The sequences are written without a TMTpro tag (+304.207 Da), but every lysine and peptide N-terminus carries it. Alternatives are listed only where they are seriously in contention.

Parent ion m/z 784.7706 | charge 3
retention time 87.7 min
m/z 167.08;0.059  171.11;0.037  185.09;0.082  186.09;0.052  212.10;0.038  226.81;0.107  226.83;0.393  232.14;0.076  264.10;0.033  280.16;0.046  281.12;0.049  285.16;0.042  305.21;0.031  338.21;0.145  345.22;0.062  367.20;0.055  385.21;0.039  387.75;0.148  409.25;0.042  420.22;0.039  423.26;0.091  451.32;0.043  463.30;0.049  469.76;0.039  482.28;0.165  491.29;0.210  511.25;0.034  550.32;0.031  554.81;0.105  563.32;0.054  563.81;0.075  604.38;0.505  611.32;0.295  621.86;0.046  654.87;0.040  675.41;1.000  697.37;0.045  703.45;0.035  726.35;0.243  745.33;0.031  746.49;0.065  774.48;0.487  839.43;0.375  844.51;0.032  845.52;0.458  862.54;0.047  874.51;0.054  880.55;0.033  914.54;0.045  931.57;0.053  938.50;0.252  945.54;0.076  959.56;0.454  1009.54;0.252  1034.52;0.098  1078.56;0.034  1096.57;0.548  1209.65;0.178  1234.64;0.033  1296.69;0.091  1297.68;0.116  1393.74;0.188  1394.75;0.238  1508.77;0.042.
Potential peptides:
- WLAVANPSLSAVLDEHLGR (confidence 99%)
Modifications: only the fixed ones
Elemental formula: C100[13C]7H171N27[15N]2O30
Monoisotopic mass: 2351.2922 Da
Backbone bonds with an ion: 17 of 18
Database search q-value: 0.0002
Precursor neutral mass: 2351.290 Da
Stretches of unproven order: G18-R19
Identified fragments: y2 = 232.14 | y3 = 345.22 | y4 = 482.28 | y5 = 611.32 | y6 = 726.35 | y7 = 839.43 | y7++ = 420.22 | y8 = 938.50 | y8++ = 469.76 | y9 = 1009.54 | y10 = 1096.57 | y11 = 1209.65 | y12 = 1296.69 | y13 = 1393.74 | y13++ = 697.37 | b1 = 491.29 | b2 = 604.38 | b3 = 675.41 | b4 = 774.48 | b5 = 845.52 | b6 = 959.56 | y10-H2O = 1078.56 | a1 = 463.30 | a4 = 746.49 | a6 = 931.57 | int. PS-H2O = 167.08 | int. AV = 171.11 | int. PS = 185.09 | int. AN = 186.09 | int. NP = 212.10 | int. VAN = 285.16 | int. PSLS = 385.21 | tag ion = 305.21 | y13 iso1 = 1394.75

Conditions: Protease: trypsin. Acquisition instrument: Orbitrap Fusion Lumos.